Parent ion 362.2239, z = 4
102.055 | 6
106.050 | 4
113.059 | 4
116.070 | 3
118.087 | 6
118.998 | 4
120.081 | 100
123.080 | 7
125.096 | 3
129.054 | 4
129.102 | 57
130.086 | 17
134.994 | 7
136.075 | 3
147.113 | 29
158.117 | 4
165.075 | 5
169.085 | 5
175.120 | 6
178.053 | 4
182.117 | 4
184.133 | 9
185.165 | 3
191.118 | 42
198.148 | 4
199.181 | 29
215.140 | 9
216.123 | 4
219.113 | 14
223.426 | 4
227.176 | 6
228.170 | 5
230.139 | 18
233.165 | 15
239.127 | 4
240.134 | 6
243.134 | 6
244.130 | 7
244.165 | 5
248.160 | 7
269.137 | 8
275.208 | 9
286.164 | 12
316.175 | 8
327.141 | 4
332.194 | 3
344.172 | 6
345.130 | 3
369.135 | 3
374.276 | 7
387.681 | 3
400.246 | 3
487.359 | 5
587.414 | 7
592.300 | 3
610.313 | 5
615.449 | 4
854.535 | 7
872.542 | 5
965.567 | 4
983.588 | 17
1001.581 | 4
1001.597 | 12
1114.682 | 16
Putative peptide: AFLIEEQKIVKK (99%)
Mods: none
Theoretical neutral mass: 1444.8654 Da
Precursor mass error: +0.8 ppm
Share of listed intensity explained: 63%
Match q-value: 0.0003
Precursor neutral mass: 1444.866 Da
Order not shown by the fragments: A1-F2, E5-Q7
Peak assignments: 102.055 [imm E] | 120.081 [imm F] | 129.102 [y1-18] | 130.086 [y1-17] | 147.113 [y1] | 191.118 [a2] | 199.181 [int(LI-28)] | 215.140 [int(IE-28)] | 219.113 [b2] | 227.176 [int(LI)] | 228.170 [int(VK)] | 243.134 [int(IE)] | 275.208 [y2] | 332.194 [b3] | 374.276 [y3] | 487.359 [y4] | 615.449 [y5] | 854.535 [y7-18] | 983.588 [y8-18] | 1001.597 [y8] | 1114.682 [y9]

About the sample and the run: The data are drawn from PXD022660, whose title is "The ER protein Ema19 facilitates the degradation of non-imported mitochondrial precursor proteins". Species in the dataset: Chlamydomonas reinhardtii and Saccharomyces cerevisiae. Cleavage enzyme: trypsin. Data acquired on Q Exactive HF. Charge deconvolution was applied to those fragments whose charge was readable.